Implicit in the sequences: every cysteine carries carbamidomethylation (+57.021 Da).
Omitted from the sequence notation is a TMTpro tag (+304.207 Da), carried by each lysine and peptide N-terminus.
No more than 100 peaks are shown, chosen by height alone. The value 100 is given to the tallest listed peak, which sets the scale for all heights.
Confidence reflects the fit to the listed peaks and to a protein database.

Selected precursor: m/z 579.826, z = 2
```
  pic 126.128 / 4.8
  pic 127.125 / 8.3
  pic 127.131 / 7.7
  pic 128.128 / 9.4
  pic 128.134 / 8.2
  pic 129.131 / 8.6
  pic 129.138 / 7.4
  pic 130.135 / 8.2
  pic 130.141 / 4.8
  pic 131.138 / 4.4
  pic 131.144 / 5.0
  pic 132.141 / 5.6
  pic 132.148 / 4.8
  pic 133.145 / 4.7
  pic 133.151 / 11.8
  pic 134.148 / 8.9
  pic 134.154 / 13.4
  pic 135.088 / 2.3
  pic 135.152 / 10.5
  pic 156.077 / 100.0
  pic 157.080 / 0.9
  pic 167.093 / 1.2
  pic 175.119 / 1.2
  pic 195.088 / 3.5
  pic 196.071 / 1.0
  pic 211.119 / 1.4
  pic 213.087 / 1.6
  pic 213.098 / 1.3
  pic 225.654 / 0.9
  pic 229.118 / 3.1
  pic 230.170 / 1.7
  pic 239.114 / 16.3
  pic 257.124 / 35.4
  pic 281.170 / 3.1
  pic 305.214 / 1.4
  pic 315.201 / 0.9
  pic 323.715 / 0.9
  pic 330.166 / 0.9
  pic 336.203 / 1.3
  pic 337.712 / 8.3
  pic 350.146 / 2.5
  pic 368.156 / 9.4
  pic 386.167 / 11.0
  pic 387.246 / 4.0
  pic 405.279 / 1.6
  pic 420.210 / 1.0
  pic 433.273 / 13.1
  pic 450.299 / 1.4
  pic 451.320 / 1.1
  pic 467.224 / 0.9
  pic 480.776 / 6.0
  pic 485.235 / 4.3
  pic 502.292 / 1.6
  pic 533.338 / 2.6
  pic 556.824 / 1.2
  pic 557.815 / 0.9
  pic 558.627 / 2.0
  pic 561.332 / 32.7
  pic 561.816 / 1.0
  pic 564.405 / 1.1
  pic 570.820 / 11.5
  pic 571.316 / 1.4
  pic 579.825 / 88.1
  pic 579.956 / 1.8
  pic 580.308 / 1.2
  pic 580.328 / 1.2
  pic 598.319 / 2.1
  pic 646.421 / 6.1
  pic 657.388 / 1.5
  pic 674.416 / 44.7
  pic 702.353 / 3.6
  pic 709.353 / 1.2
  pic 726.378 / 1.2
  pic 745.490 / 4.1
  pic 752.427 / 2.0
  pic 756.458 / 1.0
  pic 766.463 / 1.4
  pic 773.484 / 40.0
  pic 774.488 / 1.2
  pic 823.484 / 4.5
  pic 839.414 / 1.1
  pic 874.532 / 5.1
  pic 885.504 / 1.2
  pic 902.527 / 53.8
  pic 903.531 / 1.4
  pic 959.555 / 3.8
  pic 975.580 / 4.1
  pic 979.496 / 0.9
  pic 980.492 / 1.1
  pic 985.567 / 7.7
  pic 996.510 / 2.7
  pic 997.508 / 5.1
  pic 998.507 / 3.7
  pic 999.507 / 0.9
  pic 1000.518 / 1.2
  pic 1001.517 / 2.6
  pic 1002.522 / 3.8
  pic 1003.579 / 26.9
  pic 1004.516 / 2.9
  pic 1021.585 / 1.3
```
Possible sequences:
- QQLVETH | 99%
Modifications: only the fixed ones
Matched intensity: 87%
Cleavages seen: 6 of 6
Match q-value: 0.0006
Peak identities: 126.128 = reporter, 127.125 = reporter, 127.131 = reporter, 128.128 = reporter, 128.134 = reporter, 129.131 = reporter, 129.138 = reporter, 130.135 = reporter, 130.141 = reporter, 131.138 = reporter, 131.144 = reporter, 132.141 = reporter, 132.148 = reporter, 133.145 = reporter, 133.151 = reporter, 134.148 = reporter, 134.154 = reporter, 135.152 = reporter, 156.077 = y1, 157.080 = y1+i, 229.118 = internal VE, 239.114 = y2-H2O, 257.124 = y2, 305.214 = whole tag, 330.166 = internal VET, 368.156 = y3-H2O, 386.167 = y3, 405.279 = a1, 433.273 = b1, 467.224 = y4-H2O, 485.235 = y4, 533.338 = a2, 561.332 = b2, 570.820 = p-H2O(2+), 579.825 = p(2+), 580.328 = p(2+)+i, 598.319 = y5, 646.421 = a3, 657.388 = b3-NH3, 674.416 = b3, 709.353 = y6-NH3, 726.378 = y6, 745.490 = a4, 756.458 = b4-NH3, 773.484 = b4, 774.488 = b4+i, 874.532 = a5, 885.504 = b5-NH3, 902.527 = b5, 903.531 = b5+i, 975.580 = a6, 985.567 = b6-H2O, 1003.579 = b6

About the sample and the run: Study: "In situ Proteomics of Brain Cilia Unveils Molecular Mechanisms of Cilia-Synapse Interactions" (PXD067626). Sampled organism(s): Mus musculus. Conditions of this sample: extract: streptavidin-enriched biotinylated proteins; fraction: fraction 3. Proteins were proteolysed with trypsin. Fragmented by HCD.